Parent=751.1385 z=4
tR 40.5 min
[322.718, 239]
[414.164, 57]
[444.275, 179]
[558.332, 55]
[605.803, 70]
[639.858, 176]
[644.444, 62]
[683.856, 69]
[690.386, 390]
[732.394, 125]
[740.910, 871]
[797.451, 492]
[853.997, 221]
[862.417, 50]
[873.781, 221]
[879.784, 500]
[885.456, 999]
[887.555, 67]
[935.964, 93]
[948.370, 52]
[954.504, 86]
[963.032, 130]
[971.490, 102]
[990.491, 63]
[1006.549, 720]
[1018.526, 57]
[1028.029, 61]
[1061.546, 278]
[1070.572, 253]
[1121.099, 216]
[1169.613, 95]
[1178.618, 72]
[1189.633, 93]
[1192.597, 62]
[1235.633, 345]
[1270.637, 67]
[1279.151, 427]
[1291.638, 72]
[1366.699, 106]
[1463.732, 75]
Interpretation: FSLPSDNTQSW[Dioxidation]LLTTYLDKDLRISR (90%)
Modifications: dioxidation on W11 | Molecular formula: C133H209N35O44 | Theoretical neutral mass: 3000.5193 Da | Matched intensity: 74% | Precursor neutral mass: 3000.525 Da | Order taken from the database: F1-L3, D6-N7, L17-D18, K19-D20, L21-R25
Assignments: 322.718 y5++ | 414.164 internal PSDN | 444.275 y7++ | 558.332 y9++ | 639.858 y10++ | 690.386 y11++ | 732.394 y12-NH3++ | 740.910 y12++ | 797.451 y13++ | 853.997 y14++ | 885.456 y22+++ | 887.555 y7 | 954.504 y15-NH3++ | 963.032 y15++ | 1006.549 y16++ | 1070.572 y17++ | 1121.099 y18++ | 1169.613 y19-NH3++ | 1235.633 y20++ | 1270.637 y21-NH3++ | 1279.151 y21++

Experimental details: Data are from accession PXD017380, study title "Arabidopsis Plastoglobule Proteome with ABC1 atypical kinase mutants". Organism of origin: Arabidopsis thaliana. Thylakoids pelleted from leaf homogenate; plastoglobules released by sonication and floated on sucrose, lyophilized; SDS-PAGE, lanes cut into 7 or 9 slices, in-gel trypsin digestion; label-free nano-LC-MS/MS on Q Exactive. The protease used was trypsin. The data come from Q Exactive.